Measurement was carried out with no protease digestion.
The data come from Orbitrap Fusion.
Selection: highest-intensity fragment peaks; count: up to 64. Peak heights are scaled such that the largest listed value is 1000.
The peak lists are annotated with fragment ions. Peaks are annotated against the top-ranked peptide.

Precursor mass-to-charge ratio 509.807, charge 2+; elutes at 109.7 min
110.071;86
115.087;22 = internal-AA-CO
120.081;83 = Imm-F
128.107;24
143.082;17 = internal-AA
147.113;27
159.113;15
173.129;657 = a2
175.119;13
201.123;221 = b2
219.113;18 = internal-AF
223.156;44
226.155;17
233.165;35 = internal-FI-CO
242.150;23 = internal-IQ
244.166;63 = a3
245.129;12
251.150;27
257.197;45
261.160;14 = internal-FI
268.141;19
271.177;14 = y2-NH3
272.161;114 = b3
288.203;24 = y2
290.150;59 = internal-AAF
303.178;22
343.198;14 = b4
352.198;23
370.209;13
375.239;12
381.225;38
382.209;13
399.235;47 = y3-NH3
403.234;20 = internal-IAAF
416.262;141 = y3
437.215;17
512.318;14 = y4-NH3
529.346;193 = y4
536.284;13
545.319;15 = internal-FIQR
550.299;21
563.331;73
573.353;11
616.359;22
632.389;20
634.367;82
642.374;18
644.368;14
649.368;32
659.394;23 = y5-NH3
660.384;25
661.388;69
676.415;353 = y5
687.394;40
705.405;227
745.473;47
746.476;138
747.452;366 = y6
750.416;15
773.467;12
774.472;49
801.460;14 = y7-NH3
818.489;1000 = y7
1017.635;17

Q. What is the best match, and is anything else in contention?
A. SIAAFIQRL (almost certain, 99%)